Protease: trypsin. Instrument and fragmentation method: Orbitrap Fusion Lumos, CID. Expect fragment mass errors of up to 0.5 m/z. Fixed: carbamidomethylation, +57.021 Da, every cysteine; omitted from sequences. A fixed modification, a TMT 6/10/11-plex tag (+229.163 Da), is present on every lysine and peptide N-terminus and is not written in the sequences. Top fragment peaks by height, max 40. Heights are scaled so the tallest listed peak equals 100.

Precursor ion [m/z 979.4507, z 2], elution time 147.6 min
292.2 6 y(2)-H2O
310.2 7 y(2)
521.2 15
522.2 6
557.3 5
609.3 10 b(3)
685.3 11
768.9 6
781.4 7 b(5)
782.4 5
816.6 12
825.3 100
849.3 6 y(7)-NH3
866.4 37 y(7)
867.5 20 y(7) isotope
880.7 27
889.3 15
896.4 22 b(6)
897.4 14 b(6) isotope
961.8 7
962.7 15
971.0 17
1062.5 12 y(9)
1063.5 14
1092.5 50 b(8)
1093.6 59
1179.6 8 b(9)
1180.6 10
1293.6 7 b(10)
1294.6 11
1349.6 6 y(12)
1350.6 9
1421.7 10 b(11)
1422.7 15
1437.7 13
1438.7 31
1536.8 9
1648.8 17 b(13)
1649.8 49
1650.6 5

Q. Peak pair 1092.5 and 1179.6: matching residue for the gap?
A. Between the peaks lies a gap of 87.1, matching serine (S), for which the residue mass is 87.0.

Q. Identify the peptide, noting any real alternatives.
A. DTYGDDPVSNQNIQY
Posterior probability: 99%
Alternative assignments: none

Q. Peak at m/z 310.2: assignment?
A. You are looking at y(2) at m/z 310.2, which corresponds to the last 2 residues (QY), charge 1+.

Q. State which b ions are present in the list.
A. b3, b5, b6, b8, b9, b10, b11 and b13.